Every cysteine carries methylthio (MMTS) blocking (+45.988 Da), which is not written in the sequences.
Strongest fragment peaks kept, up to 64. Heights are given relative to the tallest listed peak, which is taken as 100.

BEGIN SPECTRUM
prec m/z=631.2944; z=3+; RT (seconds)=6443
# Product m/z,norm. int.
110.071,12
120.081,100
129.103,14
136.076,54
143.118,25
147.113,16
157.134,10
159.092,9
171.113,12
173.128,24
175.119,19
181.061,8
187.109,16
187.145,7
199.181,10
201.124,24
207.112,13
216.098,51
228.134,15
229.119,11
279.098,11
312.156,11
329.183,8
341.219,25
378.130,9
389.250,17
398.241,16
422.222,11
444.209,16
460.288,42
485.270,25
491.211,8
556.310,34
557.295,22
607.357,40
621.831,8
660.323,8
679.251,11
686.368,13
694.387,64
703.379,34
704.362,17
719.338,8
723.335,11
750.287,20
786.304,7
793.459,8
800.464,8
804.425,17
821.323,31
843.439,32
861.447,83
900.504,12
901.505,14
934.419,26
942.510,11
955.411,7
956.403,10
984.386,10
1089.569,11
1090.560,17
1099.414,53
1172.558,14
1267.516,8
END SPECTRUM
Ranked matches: {"[-17.0265]-QDWEHAAYDVSFATIR": "very high"}
Modified residues: cyclisation to pyroglutamate on the N-terminus
Formula: C86H118N22O27
Identified fragments:
mz,ion
110.071,immonium H
120.081,immonium F
136.076,immonium Y
159.092,immonium W
175.119,y1
389.250,y3
460.288,y4
607.357,y5
679.251,b5
694.387,y6
750.287,b6
793.459,y7
821.323,b7
984.386,b8
1099.414,b9

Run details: The sample was sourced from Rattus norvegicus. Sample conditions: strain: BXH6 recombinant inbred; material: liver; genotype: wild type. The digest was prepared with trypsin. MS/MS on Orbitrap Exploris 480, fragmentation by HCD.